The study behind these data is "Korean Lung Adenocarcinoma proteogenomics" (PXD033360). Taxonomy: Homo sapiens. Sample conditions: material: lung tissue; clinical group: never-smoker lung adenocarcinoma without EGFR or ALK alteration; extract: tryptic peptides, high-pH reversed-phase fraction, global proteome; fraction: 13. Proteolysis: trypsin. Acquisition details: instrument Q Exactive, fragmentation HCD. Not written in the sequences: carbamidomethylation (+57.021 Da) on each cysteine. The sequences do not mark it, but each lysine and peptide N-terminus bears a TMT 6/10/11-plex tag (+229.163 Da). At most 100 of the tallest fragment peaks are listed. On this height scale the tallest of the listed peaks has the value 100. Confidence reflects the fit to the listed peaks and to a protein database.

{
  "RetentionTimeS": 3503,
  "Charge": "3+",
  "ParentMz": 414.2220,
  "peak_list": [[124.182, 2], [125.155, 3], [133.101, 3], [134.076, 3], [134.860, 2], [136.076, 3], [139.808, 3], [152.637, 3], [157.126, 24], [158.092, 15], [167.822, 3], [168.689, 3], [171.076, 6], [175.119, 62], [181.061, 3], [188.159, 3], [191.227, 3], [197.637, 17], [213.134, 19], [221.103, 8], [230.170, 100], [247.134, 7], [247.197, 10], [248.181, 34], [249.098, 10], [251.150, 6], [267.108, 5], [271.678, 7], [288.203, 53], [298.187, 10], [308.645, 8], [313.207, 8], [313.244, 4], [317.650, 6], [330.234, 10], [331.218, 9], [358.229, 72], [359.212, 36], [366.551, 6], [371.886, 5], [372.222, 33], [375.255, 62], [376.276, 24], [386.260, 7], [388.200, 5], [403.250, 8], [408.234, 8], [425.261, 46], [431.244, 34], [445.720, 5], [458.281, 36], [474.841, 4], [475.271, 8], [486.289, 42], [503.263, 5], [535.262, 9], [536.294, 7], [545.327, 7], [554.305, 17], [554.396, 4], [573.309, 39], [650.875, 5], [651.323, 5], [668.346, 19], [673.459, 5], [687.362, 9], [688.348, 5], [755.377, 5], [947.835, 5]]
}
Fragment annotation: 230.17 tag ion | 358.23 b1 | 175.12 y1 | 288.20 y2 | 425.26 y3 | 486.29 b2 | 668.35 y5 | 213.13 y3(2+) | 554.31 y4 | 158.09 y1-NH3 | 330.23 a1 | 249.10 int EH-H2O | 687.36 b4 | 408.23 y3-NH3 | 545.33 a3 | 536.29 y4-H2O | 251.15 int HL | 651.32 y5-NH3 | 755.38 y6 | 267.11 int EH
Possible peptides: {"QQSNEHLR": 0.90}
Elemental formula: C48[13C]4H86N17[15N]O17
Calculated monoisotopic mass: 1239.6523 Da
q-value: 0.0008
Species: Homo sapiens
Measured neutral mass: 1239.644 Da